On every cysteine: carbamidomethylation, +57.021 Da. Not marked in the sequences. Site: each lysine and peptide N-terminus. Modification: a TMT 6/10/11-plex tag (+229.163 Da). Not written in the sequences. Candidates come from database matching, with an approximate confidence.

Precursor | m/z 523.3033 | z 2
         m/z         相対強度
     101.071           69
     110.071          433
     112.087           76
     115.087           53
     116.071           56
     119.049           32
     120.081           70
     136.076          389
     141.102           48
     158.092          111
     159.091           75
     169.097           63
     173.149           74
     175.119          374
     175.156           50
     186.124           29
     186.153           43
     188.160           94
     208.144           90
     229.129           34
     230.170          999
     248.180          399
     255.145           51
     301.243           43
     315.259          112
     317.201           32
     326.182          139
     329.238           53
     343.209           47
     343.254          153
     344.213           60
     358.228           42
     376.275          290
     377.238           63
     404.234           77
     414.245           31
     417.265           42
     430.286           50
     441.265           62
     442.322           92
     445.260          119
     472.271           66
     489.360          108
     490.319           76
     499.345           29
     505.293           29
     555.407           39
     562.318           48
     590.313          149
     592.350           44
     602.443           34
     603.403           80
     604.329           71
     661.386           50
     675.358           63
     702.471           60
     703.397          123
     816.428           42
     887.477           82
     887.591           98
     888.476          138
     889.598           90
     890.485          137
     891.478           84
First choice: SSWLPAR
Match probability: 95%
Alternatives: n/a
Chemical formula: C45[13C]4H77N12[15N]O12; Matched intensity: 33%; Cleavages seen: 5 of 6; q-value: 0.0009; Observed mass: 1044.592 Da; Residues whose order the peaks leave open: P5-A6
Identified fragments:
R-NH3 immonium 112.087
y1-NH3 158.092
W immonium 159.091
y1 175.119
y2-NH3 229.129
whole tag 230.170
b1 317.201
y3-NH3 326.182
y3 343.209
b2 404.234
a3 562.318
b3 590.313
b4 703.397

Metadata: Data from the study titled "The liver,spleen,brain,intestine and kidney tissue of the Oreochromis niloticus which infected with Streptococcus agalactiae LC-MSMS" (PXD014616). Origin (species): Oreochromis niloticus niloticus. Experimental condition: fraction: 10. The digesting enzyme was trypsin. Tandem mass spectra were obtained on Q Exactive by means of HCD fragmentation.